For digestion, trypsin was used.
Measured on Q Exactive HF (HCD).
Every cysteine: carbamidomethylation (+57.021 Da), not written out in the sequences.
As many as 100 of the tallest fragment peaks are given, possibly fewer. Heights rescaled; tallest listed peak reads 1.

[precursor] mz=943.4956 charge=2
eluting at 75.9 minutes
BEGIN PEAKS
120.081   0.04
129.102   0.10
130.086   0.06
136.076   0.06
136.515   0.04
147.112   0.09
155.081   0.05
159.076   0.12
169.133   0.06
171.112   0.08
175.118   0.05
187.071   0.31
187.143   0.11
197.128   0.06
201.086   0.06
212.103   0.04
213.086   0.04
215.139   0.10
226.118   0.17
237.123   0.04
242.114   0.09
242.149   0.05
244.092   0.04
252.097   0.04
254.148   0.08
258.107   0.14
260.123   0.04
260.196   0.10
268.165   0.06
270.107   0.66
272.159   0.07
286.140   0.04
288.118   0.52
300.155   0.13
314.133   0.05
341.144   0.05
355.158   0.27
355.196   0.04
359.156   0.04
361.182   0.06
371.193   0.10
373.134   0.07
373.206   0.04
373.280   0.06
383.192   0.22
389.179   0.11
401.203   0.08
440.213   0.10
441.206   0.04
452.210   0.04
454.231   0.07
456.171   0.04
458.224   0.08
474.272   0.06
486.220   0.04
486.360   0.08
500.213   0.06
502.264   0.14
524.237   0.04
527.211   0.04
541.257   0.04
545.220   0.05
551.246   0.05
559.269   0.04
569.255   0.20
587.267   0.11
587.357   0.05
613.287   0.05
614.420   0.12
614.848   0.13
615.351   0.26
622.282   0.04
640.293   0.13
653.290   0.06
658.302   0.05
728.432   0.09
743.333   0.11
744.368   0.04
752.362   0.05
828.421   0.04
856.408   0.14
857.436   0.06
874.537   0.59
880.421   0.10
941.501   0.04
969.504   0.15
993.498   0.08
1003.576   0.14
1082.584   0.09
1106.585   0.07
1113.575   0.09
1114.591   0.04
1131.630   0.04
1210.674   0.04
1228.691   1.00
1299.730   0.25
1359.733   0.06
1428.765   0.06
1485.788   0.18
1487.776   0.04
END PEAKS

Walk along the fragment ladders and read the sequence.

The precursor ion (m/z 943.4956, charge 2+) has a neutral mass of 1884.977 Da.

y ions: C-terminus first, starting mass water plus a proton (19.018):
y1 147.112: +128.094 = K
y2 260.196: +113.084 = L/I
y3 373.280: +113.084 = L/I
y4 486.360: +113.080 = L/I
y 614.420: +128.060 = a gap consistent with Q, or A + G
y 874.537: +260.117 = a gap consistent with L/I + M(+15.99), or P + Y
y 1003.576: +129.039 = E
y 1131.630: +128.054 = Q
y 1228.691: +97.061 = P
y 1299.730: +71.039 = A
y 1428.765: +129.035 = E
y 1485.788: +57.023 = G
What remains between the final y ion and the whole peptide (MH+)? 400.20 = an unresolved gap

b series | from N-terminus | start H+ (1.007):
b 187.071: +186.064 = a gap consistent with W, or A + D, or E + G
b 288.118: +101.047 = T
b 401.203: +113.085 = L/I
b 458.224: +57.021 = G
b 587.267: +129.043 = E
b 658.302: +71.035 = A

Combined: <gap 186.064>TLGEAPQE<gap 260.117><gap 128.060>LLLK. These steps give only the mass of each gap. L stands for leucine or isoleucine, which have the same mass.

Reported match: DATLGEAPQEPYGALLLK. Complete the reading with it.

The gap of 186.064 is DA, calculated 186.064.
The gap of 260.117 is PY, calculated 260.116.
The gap of 128.060 is GA, calculated 128.059.
Calculated mass 1884.983 Da; observed 1884.977 Da.

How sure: secure, 99%
Peak annotations: 1228.69 -> y(11); 270.11 -> b(3)-H2O; 874.54 -> y(8); 288.12 -> b(3); 187.07 -> b(2); 355.16 -> int. PQE; 615.35 -> int. PYGALL; 1299.73 -> y(12); 383.19 -> b(4)-H2O; 569.26 -> b(6)-H2O; 1485.79 -> y(14); 226.12 -> int. PQ; 1003.58 -> y(9); 258.11 -> int. QE; 502.26 -> int. PYGAL; 614.85 -> y(11) 2+; 300.16 -> int. LGE; 640.29 -> b(7)-H2O; 159.08 -> a(2); 614.42 -> y(6); 587.27 -> b(6); 389.18 -> int. PYGA; 187.14 -> int. TL-CO; 371.19 -> int. LGEA; 440.21 -> b(5)-H2O; 215.14 -> int. TL; 260.20 -> y(2); 129.10 -> y(1)-H2O; 147.11 -> y(1); 486.36 -> y(4); 401.20 -> b(4); 254.15 -> int. TLG-H2O; 171.11 -> int. LG; 458.22 -> b(5); 272.16 -> int. TLG; 201.09 -> int. EA; 136.08 -> immonium Y; 373.28 -> y(3); 197.13 -> int. TL-H2O; 130.09 -> y(1)-NH3; 1428.77 -> y(13); 658.30 -> b(7); 242.15 -> int. GAL; 373.21 -> a(4); 260.12 -> a(3); 1131.63 -> y(10); 452.21 -> int. PQEP; 1210.67 -> y(11)-H2O; 559.27 -> a(6)